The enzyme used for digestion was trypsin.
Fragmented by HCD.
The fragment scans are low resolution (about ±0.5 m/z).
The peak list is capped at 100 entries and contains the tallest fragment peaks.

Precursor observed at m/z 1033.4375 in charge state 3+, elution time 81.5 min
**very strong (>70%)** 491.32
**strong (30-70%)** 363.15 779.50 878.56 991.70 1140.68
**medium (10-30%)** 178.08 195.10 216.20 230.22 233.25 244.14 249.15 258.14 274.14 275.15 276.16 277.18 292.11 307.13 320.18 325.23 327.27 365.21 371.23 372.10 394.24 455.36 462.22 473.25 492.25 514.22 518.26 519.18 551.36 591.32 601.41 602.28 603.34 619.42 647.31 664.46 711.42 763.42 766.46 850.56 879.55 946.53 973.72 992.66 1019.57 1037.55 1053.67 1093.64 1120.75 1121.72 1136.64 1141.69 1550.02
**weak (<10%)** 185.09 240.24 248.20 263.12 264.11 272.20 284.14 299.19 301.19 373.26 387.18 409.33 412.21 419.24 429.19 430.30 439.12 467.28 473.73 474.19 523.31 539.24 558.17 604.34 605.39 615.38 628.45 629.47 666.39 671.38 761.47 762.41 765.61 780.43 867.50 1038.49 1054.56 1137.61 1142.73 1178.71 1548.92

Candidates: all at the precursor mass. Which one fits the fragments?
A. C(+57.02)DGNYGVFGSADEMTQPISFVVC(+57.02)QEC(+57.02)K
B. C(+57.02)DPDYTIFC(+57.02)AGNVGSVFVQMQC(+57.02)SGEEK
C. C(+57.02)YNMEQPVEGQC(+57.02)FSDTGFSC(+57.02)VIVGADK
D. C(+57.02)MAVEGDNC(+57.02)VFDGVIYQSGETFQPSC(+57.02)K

Option D: C(+57.02)MAVEGDNC(+57.02)VFDGVIYQSGETFQPSC(+57.02)K.

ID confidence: 99%
Ion assignments:
- 274.14: b2-H2O
- 292.11: b2
- 307.13: y2
- 363.15: b3
- 394.24: y3
- 462.22: b4
- 473.25: y4-H2O
- 491.32: y4
- 492.25: y4+i
- 591.32: b5
- 619.42: y5
- 763.42: b7
- 766.46: y6
- 867.50: y7
- 1037.55: b9
- 1038.49: b9+i
- 1053.67: y9
- 1054.56: y9+i
- 1136.64: b10
- 1137.61: b10+i
- 1140.68: y10
- 1141.69: y10+i